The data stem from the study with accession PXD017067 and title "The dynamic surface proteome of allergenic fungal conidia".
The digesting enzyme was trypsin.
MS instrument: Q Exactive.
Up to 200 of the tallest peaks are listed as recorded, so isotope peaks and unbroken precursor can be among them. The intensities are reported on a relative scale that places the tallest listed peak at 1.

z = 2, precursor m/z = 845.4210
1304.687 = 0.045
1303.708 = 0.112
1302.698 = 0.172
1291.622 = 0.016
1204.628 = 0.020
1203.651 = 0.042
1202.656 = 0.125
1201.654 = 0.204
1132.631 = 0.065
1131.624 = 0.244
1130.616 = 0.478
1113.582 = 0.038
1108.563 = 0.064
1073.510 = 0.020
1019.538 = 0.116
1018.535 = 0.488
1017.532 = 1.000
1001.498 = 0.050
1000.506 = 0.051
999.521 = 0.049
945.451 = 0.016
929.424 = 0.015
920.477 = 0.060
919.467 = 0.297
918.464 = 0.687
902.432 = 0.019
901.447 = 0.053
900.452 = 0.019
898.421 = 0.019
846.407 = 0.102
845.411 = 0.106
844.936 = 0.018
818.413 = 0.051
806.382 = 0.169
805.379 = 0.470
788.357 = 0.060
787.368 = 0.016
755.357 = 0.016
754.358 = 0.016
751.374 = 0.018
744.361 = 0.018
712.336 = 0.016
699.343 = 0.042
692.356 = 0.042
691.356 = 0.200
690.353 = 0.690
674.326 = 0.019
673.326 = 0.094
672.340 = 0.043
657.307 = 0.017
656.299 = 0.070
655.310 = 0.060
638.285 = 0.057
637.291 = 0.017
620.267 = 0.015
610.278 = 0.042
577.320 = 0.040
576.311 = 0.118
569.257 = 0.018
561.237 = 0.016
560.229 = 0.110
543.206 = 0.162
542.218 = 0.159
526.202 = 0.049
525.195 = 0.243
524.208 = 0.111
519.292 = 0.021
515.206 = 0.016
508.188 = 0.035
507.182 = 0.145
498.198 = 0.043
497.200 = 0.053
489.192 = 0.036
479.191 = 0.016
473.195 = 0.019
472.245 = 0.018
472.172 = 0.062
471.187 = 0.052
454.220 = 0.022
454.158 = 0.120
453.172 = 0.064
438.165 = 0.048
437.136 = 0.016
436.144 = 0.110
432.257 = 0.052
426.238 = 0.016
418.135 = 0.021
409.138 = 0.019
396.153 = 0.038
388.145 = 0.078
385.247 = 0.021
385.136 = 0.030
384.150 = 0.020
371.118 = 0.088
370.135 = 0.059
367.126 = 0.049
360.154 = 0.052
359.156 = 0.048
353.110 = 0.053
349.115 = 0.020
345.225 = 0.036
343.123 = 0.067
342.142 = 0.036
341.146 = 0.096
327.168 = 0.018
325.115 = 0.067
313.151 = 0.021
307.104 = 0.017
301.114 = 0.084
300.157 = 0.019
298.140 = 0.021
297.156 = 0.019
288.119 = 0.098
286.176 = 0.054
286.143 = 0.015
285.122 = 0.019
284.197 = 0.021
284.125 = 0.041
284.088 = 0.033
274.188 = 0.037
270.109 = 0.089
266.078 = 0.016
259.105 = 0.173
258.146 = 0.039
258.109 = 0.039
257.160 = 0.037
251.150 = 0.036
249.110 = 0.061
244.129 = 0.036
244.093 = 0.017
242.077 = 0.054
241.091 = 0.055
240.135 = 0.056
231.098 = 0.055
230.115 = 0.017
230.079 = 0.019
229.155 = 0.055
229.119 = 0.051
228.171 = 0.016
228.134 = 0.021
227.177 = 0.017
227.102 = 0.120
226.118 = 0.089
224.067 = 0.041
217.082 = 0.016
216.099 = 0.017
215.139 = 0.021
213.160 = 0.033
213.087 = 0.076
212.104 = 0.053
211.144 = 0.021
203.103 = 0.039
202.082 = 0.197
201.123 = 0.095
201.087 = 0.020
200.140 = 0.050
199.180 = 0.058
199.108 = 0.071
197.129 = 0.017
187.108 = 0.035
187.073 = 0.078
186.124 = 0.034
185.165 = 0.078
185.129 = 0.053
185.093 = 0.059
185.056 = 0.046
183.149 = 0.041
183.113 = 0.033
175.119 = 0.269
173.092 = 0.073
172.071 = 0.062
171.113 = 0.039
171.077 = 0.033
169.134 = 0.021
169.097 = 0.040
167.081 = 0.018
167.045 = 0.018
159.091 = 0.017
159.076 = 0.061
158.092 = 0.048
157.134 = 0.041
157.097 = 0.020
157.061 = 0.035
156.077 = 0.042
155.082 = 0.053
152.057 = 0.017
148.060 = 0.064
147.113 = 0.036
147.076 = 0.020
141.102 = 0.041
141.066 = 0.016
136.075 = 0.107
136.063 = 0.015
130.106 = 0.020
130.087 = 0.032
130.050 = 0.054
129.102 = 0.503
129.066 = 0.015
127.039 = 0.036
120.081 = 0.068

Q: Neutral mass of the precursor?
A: The value is 1688.827 Da, the product of (m/z − 1.00728) and 2.

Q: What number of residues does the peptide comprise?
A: Peptide length = 17 residues.

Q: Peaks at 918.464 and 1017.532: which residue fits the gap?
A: The residue mass of valine (V) is 99.068, which matches the gap of 99.068.

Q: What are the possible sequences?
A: SNGETAIVIDNGSSAVR (prob. 99%)

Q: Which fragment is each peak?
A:
int(SA-H2O): 141.066
int(TA-H2O): 155.082
int(AI-CO): 157.134
y1-NH3: 158.092
int(SA): 159.076
int(AV): 171.113
int(NG): 172.071
int(TA): 173.092
y1: 175.119
b2-NH3: 185.056
int(AI): 185.129
int(IV-CO): 185.165
int(GE): 187.073
int(ID-CO): 201.123
b2: 202.082
int(ET-CO): 203.103
int(ET-H2O): 213.087
int(IV): 213.160
int(ID): 229.119
int(DN): 230.079
int(ET): 231.098
int(SAV-H2O): 240.135
b3-H2O: 241.091
b3-NH3: 242.077
y2-NH3: 257.160
int(SAV): 258.146
b3: 259.105
int(GET-H2O): 270.109
y2: 274.188
int(AIV): 284.197
int(TAI): 286.176
int(GET): 288.119
int(NGE): 301.114
y3: 345.225
int(GETA): 359.156
a4: 360.154
b4-H2O: 370.135
b4-NH3: 371.118
int(TAIV): 385.247
b4: 388.145
y4: 432.257
b5-H2O: 471.187
b5-NH3: 472.172
b5: 489.192
y5: 519.292
b6-H2O: 542.218
b6-NH3: 543.206
b6: 560.229
b6 isotope: 561.237
y6: 576.311
b7-H2O: 655.310
y7-H2O: 672.340
y7: 690.353
y7 isotope: 691.356
y7 2nd isotope: 692.356
b8-NH3: 755.357
y8-H2O: 787.368
y8-NH3: 788.357
y8: 805.379
y8 isotope: 806.382
y9-H2O: 900.452
y9: 918.464
y9 isotope: 919.467
y9 2nd isotope: 920.477
y10-H2O: 999.521
y10: 1017.532
y10 isotope: 1018.535
y10 2nd isotope: 1019.538
y11-NH3: 1113.582
y11: 1130.616
y11 isotope: 1131.624
y11 2nd isotope: 1132.631
y12: 1201.654
y12 isotope: 1202.656
y12 2nd isotope: 1203.651
y13: 1302.698
y13 isotope: 1303.708

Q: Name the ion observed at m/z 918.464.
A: The peak at m/z 918.464 is y9: the last 9 residues (IDNGSSAVR), charge 1+.

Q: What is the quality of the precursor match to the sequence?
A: Since the calculated m/z is 845.4237, the error works out to -3.2 ppm.

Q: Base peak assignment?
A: The peak at m/z 1017.532 belongs to y10, i.e. the last 10 residues (VIDNGSSAVR), charge 1+.

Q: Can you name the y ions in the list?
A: y1, y2, y3, y4, y5, y6, y7, y8, y9, y10, y11, y12 and y13.